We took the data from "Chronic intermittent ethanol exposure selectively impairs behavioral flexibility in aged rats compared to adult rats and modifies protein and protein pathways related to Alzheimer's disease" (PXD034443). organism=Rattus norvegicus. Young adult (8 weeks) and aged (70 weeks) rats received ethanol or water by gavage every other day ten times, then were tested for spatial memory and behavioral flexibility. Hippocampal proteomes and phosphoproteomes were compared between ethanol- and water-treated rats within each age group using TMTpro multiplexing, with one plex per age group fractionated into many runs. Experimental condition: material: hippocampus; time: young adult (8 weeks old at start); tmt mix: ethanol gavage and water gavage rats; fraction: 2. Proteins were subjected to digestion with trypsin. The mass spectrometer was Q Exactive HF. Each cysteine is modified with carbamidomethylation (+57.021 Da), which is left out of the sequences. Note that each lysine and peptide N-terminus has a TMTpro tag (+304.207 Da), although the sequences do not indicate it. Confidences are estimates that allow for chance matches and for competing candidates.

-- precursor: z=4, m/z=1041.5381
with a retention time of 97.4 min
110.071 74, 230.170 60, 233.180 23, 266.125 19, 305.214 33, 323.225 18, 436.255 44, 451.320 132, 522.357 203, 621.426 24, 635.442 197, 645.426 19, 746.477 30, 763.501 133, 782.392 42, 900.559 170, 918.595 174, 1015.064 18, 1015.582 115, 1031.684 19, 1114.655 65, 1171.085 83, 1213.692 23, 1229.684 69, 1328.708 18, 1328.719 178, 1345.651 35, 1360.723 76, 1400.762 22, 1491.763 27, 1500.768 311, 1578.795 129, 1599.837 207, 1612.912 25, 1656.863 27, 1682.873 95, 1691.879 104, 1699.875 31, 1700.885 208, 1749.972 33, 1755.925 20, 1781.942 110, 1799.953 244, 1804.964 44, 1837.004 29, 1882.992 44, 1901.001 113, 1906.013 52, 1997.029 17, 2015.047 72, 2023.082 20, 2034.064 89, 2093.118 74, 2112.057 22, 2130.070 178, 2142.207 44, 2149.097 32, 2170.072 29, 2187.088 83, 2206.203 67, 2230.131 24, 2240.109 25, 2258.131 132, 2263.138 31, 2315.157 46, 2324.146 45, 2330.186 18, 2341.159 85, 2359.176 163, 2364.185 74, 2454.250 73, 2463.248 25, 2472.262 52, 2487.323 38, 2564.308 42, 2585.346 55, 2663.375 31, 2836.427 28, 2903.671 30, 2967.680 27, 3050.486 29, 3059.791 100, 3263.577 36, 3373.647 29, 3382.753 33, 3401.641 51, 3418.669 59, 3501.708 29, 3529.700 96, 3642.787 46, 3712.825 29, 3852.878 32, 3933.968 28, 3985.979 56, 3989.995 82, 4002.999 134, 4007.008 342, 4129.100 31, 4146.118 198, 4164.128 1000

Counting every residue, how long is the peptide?
Residues: 30.

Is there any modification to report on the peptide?
No, none to report.

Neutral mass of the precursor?
Result 4162.123 Da; calc: (m/z − 1.00728) × 4.

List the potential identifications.
MMVDKDGDVTVTNDGATILSMMDVDHQIAK [0.99]

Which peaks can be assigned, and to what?
110.071 immonium H | 266.125 internal HQ | 305.214 cleaved tag | 436.255 b1 | 451.320 y1 | 522.357 y2 | 635.442 y3 | 746.477 y4-17 | 763.501 y4 | 900.559 y5 | 1015.582 y6 | 1114.655 y7 | 1171.085 b17-18^2 | 1213.692 b5 | 1229.684 y8 | 1328.719 b6 | 1360.723 y9 | 1491.763 y10 | 1500.768 b8 | 1578.795 y11 | 1599.837 b9 | 1682.873 b10-18 | 1691.879 y12 | 1700.885 b10 | 1781.942 b11-18 | 1799.953 b11 | 1804.964 y13 | 1882.992 b12-18 | 1901.001 b12 | 1906.013 y14 | 1997.029 b13-18 | 2015.047 b13 | 2034.064 y16 | 2112.057 b14-18 | 2130.070 b14 | 2149.097 y17 | 2170.072 b15-17 | 2187.088 b15 | 2230.131 a16 | 2240.109 b16-18 | 2258.131 b16 | 2263.138 y18 | 2341.159 b17-18 | 2359.176 b17 | 2364.185 y19 | 2454.250 b18-18 | 2463.248 y20 | 2472.262 b18 | 2564.308 y21 | 2585.346 b19 | 2663.375 y22 | 3263.577 b25 | 3382.753 y26 | 3712.825 b29

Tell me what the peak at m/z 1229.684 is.
The identity of the m/z 1229.684 peak is y8: the last 8 residues (DVDHQIAK), charge 1+.